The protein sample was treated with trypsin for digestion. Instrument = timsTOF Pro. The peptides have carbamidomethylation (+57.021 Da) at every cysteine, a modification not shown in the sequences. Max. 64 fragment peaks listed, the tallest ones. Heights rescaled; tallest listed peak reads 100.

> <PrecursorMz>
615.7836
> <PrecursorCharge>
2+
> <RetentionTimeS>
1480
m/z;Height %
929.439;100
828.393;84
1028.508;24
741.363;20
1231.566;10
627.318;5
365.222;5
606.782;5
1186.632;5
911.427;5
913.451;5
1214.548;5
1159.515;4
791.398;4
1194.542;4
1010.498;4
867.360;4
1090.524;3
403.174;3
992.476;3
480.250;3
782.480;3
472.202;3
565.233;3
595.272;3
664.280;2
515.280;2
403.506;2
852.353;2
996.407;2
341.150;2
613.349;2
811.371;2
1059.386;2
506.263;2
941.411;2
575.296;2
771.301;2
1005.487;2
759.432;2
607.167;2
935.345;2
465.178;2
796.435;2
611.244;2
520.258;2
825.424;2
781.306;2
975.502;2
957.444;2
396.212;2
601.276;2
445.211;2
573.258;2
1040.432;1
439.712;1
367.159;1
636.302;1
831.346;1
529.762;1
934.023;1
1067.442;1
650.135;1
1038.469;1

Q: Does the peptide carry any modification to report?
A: No modification to report.

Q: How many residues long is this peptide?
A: Residue count: 11.

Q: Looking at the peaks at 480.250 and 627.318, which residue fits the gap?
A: The spacing of 147.068 matches phenylalanine (F), whose residue mass is 147.068.

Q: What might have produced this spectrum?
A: {"SDVTSNFDFAK": 0.99}

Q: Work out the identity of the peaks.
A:
mz,ion
365.222,y3
472.202,b5-H2O
480.250,y4
606.782,prec-H2O²⁺
627.318,y5
741.363,y6
811.371,y7-NH3
828.393,y7
911.427,y8-H2O
929.439,y8
996.407,b9-NH3
1010.498,y9-H2O
1028.508,y9
1067.442,b10-NH3

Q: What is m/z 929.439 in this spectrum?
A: m/z: 929.439 | Ion: y8 | Description: the last 8 residues (TSNFDFAK), charge 1+

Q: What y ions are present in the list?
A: y3, y4, y5, y6, y7, y8 and y9.

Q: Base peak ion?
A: The peak at m/z 929.439 belongs to y8, i.e. the last 8 residues (TSNFDFAK), charge 1+.

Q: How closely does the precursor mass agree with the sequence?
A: By calculation the m/z is 615.7855, which means an error of -3.1 ppm.